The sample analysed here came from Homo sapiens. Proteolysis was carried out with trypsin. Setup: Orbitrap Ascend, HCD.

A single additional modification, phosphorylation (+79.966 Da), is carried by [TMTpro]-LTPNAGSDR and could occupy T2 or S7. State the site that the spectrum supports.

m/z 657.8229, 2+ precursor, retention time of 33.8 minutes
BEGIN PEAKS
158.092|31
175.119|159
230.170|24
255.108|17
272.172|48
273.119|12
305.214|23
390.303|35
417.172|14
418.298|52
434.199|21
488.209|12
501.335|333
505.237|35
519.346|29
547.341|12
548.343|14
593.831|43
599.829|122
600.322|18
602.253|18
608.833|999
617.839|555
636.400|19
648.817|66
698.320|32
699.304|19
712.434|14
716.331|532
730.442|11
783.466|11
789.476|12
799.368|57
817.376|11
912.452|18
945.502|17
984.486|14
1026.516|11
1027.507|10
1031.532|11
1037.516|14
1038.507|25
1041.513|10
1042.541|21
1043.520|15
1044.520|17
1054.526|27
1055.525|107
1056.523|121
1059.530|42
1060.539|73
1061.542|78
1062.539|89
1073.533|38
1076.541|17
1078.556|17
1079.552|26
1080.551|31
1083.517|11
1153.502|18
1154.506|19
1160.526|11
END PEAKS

Localized to T2: [TMTpro]-LT[Phospho]PNAGSDR. Modification at T2 explains y4 at 434.199, y5 at 505.237 and y7 at 716.331; modification at S7 does not.

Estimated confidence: high, 99%
Peak assignments: 158.092: y1-NH3 | 175.119: y1 | 273.119: y2-NH3 | 305.214: tag ion | 390.303: a1 | 417.172: y4-NH3 | 418.298: b1 | 434.199: y4 | 488.209: y5-NH3 | 501.335: b2-H3PO4 | 505.237: y5 | 602.253: y6-NH3 | 608.833: parent-H3PO4 2+ | 648.817: parent-H2O 2+ | 698.320: y7-H2O | 699.304: y7-NH3 | 712.434: b4-H3PO4 | 716.331: y7 | 783.466: b5-H3PO4 | 799.368: y8-H3PO4 | 1042.541: b8-H3PO4